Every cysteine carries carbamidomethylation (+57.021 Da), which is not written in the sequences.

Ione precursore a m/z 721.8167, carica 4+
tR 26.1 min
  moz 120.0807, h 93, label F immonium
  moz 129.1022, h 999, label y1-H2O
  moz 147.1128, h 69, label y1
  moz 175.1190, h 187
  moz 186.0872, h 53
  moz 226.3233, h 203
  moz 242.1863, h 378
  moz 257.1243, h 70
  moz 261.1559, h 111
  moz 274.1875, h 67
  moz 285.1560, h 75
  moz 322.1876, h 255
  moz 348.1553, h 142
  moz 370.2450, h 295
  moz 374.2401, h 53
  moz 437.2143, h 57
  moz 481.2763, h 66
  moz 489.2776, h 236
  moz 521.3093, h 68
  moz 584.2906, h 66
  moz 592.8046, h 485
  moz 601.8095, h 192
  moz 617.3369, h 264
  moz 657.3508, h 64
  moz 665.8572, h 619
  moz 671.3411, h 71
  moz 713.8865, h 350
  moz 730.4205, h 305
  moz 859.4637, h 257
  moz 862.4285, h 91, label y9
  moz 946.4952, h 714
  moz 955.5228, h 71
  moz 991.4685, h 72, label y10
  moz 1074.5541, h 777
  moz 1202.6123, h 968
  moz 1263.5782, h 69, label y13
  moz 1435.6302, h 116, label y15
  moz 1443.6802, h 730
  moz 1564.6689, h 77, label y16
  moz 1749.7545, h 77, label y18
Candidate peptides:
1. TKNDFEQGSQGQEGDSNAEGEDKAAGSK - 0.90
Molecular formula: C114H178N36O52
Calculated monoisotopic mass: 2883.2391 Da
Precursor error: -0.5 ppm
Explained intensity: 17%
Protein match: SPARC-like protein 1 (Sparcl1, P24054)
Taxon: Rattus norvegicus
Observed mass: 2883.238 Da
Likely also present: LKQQSELQSQVR (2+), giving 175.1190 is y1, 242.1863 is b2, 274.1875 is y2, 370.2450 is b3, 489.2776 is y4, 617.3369 is y5, 730.4205 is y6, 859.4637 is y7, 946.4952 is y8, 955.5228 is b8, 1074.5541 is y9, 1202.6123 is y10

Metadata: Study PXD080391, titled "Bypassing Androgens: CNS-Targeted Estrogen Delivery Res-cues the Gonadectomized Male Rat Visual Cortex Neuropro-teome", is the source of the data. The sample derives from Rattus norvegicus. Conditions of this sample: strain: Brown Norway; material: visual cortex. The protease here was trypsin. Measured on Orbitrap Exploris 480.